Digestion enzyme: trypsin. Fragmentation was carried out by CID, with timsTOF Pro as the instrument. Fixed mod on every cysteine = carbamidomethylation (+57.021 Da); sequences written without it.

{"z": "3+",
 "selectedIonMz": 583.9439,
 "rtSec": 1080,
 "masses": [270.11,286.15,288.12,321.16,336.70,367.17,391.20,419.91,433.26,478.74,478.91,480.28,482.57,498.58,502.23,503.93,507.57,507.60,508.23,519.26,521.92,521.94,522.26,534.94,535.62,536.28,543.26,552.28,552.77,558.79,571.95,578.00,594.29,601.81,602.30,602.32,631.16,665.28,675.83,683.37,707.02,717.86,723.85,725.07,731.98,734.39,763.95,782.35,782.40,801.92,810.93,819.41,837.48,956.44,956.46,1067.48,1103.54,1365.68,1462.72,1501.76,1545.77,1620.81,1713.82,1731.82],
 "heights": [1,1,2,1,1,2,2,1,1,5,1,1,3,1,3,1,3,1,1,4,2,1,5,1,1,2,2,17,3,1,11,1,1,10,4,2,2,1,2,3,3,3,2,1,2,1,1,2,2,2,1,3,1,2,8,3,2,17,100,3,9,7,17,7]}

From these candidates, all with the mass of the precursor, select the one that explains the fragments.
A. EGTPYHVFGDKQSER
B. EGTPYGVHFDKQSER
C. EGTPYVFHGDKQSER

(C)
b and y ions matched in the spectrum: 7 for A, 6 for B and 10 for C.

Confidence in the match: near certain, 99%
What each peak is:
270.11	b3-H2O
288.12	b3
367.17	b4-H2O
391.20	y3
478.74	y8 2+
502.23	y4-NH3
519.26	y4
552.28	y9 2+
601.81	y10 2+
723.85	b13 2+
782.40	y13 2+
819.41	y7
956.46	y8
1103.54	y9
1365.68	y11
1462.72	y12
1545.77	y13-H2O
1620.81	y14